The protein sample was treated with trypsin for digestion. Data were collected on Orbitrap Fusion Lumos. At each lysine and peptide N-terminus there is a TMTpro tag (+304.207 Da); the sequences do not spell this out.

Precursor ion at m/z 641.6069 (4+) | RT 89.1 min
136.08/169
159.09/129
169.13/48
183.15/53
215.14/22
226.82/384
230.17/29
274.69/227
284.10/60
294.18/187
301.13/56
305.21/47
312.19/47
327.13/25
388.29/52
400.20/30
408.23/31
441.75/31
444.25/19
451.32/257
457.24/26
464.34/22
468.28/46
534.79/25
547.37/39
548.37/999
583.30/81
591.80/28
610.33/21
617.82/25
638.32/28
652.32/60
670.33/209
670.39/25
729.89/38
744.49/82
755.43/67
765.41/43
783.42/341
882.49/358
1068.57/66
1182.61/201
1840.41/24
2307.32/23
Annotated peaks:
451.32 y1 +K
548.37 y2 +P
274.69 y2^2
744.49 y4 +PV
468.28 b1 +Y
583.30 b2 +D
670.33 b3 +S
783.42 b4 +I
882.49 b5 +V
1068.57 b6 +W
1182.61 b7 +N
652.32 b3-H2O
765.41 b4-H2O
755.43 a4
215.14 internal IT
294.18 internal PVP
301.13 internal WN
312.19 internal PIT
327.13 internal YY
400.20 internal VWN
457.24 internal YPVP
638.32 internal PITYY
136.08 immonium Y
159.09 immonium W
305.21 intact tag
Putative peptide: YDSIVWNPITYYPVPK
P(correct): 99%
Alternatives: none
Modifications: only the fixed ones
Formula: C112[13C]14H185N21[15N]4O31
Share of listed intensity explained: 80%
Bond coverage: 10 of 15
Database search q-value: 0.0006
Observed mass: 2562.398 Da
Order not fixed by the main ion series: P8-Y12, P13-V14